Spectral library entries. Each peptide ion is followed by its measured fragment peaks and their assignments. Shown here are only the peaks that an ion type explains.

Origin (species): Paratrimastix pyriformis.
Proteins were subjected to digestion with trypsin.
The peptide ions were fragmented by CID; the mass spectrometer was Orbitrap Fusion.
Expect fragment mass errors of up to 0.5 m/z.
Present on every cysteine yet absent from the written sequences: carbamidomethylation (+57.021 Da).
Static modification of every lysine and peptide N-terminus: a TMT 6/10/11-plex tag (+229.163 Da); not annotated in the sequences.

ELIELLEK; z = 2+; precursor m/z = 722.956
331.2: 129 <a1>
359.3: 497 <b1>
376.3: 548 <y1>
377.3: 65 <y1 isotope>
444.3: 107 <a2>
472.3: 563 <b2>
505.3: 457 <y2>
557.4: 118 <a3>
585.5: 624 <b3>
618.4: 508 <y3>
714.3: 999 <precursor-H2O^2+>
731.4: 415 <y4>
827.6: 479 <b5>
842.6: 150 <y5-H2O>
860.6: 800 <y5>
861.7: 83 <y5 isotope>
940.5: 366 <b6>
973.7: 513 <y6>
1086.8: 443 <y7>
1087.8: 144 <y7 isotope>
Chance of being right: 99%

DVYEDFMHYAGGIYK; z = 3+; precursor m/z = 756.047
376.4: 102 <y1>
416.3: 27 <a2>
539.4: 390 <y2>
540.3: 36 <y2 isotope>
569.3: 123 <y8^2+>
624.9: 35 <b8-H2O^2+>
633.9: 999 <b8^2+>
652.4: 93 <y3>
706.6: 44 <b9-H2O^2+>
708.5: 157 <y10^2+ or a4>
709.5: 213 <y4>
715.3: 810 <b9^2+>
736.6: 84 <b4>
766.5: 508 <y5>
779.4: 189 <b11^2+>
808.0: 311 <b12^2+>
837.7: 652 <y6>
851.4: 320 <b5>
864.5: 280 <b13^2+>
946.1: 93 <b14^2+>
998.6: 140 <b6>
1000.8: 380 <y7>
1129.8: 541 <b7>
1137.8: 38 <y8>
1266.8: 27 <b8>
Chance of being right: 99%